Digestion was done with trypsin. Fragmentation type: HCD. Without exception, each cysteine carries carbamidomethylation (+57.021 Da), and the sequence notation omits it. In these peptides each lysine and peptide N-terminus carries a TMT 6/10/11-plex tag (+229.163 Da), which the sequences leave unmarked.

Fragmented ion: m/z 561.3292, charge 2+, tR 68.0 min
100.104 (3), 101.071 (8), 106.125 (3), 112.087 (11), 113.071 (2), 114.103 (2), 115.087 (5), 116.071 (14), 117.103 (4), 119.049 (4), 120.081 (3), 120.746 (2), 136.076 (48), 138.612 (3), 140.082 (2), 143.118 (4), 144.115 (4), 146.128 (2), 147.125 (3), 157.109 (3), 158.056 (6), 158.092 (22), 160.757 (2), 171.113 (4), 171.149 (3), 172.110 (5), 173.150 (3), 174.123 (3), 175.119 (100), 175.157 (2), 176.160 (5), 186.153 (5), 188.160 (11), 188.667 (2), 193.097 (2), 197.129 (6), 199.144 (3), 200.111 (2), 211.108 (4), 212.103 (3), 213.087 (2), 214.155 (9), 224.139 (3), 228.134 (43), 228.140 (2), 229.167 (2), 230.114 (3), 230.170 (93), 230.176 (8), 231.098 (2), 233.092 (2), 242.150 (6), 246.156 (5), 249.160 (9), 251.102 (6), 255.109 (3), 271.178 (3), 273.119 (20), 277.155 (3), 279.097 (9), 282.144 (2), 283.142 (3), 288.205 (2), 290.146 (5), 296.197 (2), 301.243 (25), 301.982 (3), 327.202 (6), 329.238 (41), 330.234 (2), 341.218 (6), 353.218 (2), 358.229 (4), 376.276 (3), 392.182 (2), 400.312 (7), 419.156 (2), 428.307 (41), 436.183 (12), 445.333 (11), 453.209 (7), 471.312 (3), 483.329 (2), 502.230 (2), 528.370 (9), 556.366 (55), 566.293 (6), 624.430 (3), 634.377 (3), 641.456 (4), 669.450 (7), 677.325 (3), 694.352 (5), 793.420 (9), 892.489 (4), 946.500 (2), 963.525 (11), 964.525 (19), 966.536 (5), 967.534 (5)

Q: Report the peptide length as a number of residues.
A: It has 7 residues.

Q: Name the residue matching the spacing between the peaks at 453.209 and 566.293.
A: The peaks are 113.084 apart, matching leucine or isoleucine (L/I) with residue mass 113.084.

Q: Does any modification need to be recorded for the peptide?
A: No, none to report.

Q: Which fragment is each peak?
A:
ion	m/z
y1 +R	175.119
y2 +D	290.146
y3 +Y	453.209
y4 +I	566.293
y5 +Q	694.352
y6 +V	793.420
b1 +V	329.238
b2 +V	428.307
b3 +Q	556.366
b4 +I	669.450
y1-H2O	157.109
y1-NH3	158.092
y2-NH3	273.119
y3-NH3	436.183
y5-NH3	677.325
a1	301.243
a2	400.312
a3	528.370
a4	641.456
QI-CO internal	214.155
VQ internal	228.134
QI internal	242.150
IY-CO internal	249.160
YD-CO internal	251.102
IY internal	277.155
YD internal	279.097
VQI internal	341.218
IYD internal	392.182
imm. Q	101.071
imm. R-NH3	112.087
imm. Y	136.076
whole tag	230.170

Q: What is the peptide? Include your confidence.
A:
* VVQIYDR (prob. 99%)

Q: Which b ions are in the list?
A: b1, b2, b3 and b4.

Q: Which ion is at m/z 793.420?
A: The signal at m/z 793.420 corresponds to y6, namely the last 6 residues (VQIYDR), charge 1+.

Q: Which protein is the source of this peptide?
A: Pre-mRNA-processing factor 39 (Prp39, Q7KRW8), residues 505 to 511 (other genes whose proteins hold it: 1).